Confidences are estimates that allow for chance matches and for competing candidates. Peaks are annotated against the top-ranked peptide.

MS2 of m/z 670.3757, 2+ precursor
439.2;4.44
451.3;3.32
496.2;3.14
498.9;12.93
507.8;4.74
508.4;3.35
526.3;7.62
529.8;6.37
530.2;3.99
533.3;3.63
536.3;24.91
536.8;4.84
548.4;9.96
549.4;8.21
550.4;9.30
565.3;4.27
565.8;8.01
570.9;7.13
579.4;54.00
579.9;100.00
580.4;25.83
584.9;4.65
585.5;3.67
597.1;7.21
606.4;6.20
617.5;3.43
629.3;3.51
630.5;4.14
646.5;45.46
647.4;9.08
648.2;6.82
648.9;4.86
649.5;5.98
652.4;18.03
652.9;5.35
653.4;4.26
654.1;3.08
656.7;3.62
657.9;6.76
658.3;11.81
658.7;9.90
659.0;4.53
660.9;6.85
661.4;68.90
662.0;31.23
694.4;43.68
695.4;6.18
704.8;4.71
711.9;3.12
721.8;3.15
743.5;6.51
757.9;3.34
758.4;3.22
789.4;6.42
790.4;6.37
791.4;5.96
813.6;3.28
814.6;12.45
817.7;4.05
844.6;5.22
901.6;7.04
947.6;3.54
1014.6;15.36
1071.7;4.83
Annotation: 439.2 = y_4 | 526.3 = y_5 | 694.4 = y_7 | 533.3 = b_2 | 646.5 = b_3 | 743.5 = b_4 | 814.6 = b_5 | 901.6 = b_6 | 1014.6 = b_7 | 1071.7 = b_8 | 789.4 = y_8-H2O | 661.4 = precursor-H2O(2+) | 647.4 = b_3 M+1 | 695.4 = y_7 M+1
Peptide call: [TMTpro]-DLLPASLGSY 0.99
Elemental formula: C55[13C]7H99N11[15N]2O19; Theoretical neutral mass: 1338.7356 Da; Precursor mass error: +1.0 ppm; Observed mass: 1338.737 Da; Order not shown by the fragments: D1-L2, S9-Y10

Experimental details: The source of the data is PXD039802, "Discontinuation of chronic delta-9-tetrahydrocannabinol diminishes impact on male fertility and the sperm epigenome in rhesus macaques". Source organism: Macaca mulatta. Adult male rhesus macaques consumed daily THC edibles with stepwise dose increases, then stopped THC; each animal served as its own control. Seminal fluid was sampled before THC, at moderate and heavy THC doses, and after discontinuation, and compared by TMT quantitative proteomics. Experimental condition: run type: fraction series; material: seminal fluid; mixed conditions: pre-THC, moderate THC, heavy THC and post-discontinuation samples plus pooled reference. The enzyme used for digestion was trypsin. For these measurements the instrument was Orbitrap Fusion. Fragment m/z values are accurate only to about 0.5.